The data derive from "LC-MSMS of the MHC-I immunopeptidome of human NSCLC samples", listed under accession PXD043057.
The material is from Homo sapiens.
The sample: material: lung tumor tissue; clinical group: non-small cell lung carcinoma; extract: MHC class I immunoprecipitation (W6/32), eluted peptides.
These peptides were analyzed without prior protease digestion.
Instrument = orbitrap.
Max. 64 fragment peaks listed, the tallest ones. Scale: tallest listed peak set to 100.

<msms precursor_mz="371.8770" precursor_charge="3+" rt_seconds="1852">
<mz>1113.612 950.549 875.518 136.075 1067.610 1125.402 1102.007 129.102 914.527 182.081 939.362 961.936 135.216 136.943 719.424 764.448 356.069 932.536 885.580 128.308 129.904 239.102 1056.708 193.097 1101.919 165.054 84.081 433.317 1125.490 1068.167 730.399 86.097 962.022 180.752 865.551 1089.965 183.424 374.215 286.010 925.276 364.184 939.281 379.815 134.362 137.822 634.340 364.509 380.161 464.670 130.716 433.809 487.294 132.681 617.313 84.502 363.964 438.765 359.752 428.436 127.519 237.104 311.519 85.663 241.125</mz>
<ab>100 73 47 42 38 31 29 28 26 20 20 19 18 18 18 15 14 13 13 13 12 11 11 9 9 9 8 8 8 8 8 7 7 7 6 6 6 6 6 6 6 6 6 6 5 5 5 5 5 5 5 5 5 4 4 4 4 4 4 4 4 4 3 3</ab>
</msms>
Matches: {"RRTGYLKGY": "98%"}
PTMs: none; Formula: C50H80N16O13; Calculated monoisotopic mass: 1112.6091 Da; Intensity explained: 34%; Backbone bonds with an ion: 4 of 8; Protein match: RNA-binding protein 8A (RBM8A, Q9Y5S9); Protein positions: 108-116; Protein's organism: Homo sapiens; Order not fixed by the main ion series: R1-Y5
Peak identities:
mz,ion
182.08,y1 +Y
239.10,y2 +G
634.34,b5
374.22,b6++ +L
875.52,b7 +K
932.54,b8 +G
617.31,b5-NH3
730.40,b6-NH3
914.53,b8-H2O
1113.61,parent
84.08,imm(K-NH3)
86.10,imm(L/I)
136.08,imm(Y)